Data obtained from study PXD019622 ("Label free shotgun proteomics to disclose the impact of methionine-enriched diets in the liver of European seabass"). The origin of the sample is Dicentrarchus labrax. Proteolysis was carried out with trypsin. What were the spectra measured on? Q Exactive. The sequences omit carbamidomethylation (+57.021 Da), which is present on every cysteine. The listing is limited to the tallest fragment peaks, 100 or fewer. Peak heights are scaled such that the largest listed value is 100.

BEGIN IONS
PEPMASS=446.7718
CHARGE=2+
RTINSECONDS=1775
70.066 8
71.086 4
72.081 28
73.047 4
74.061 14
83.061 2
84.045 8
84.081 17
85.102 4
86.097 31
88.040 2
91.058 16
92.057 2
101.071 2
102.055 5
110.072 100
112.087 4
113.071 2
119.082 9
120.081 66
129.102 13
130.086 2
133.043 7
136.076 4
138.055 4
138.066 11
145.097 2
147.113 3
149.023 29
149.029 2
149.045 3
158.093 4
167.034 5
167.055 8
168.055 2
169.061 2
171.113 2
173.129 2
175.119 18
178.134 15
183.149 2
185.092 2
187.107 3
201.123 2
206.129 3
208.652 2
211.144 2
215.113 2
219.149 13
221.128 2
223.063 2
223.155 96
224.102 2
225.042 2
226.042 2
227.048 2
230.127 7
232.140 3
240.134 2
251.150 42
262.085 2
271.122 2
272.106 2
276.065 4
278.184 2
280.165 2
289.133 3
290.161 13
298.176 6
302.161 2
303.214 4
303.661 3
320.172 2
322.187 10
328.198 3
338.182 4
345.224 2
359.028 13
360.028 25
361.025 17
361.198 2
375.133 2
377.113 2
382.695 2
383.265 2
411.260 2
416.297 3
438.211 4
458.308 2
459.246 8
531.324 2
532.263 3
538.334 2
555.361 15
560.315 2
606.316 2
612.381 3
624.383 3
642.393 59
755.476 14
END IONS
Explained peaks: 110.072 imm. H, 223.155 a2, 642.393 y6, 251.150 b2, 86.097 imm. L/I, 175.119 y1, 555.361 y5, 755.476 y7, 70.066 imm. P, 298.176 internal ISP, 338.182 b3, 158.093 y1-NH3, 112.087 imm. R-NH3, 232.140 y2, 328.198 y3-NH3, 624.383 y6-H2O, 458.308 y4, 320.172 b3-H2O, 173.129 internal IS-CO, 411.260 internal ISPL, 185.092 internal SP, 201.123 internal IS, 211.144 internal PL, 183.149 internal PL-CO, 215.113 y2-NH3, 280.165 internal ISP-H2O, 345.224 y3, 171.113 internal IG, 538.334 y5-NH3, 278.184 y5²⁺
Assignment: HISPLIGR
Posterior probability: 99%
Alternatives: n/a
Modified residues: none
Molecular formula: C40H69N13O10
Cleavages seen: 7 of 7
Protein: Sidoreflexin (sfxn1, A0A8C4H7X4)
Location: 206-213
Protein's organism: Dicentrarchus labrax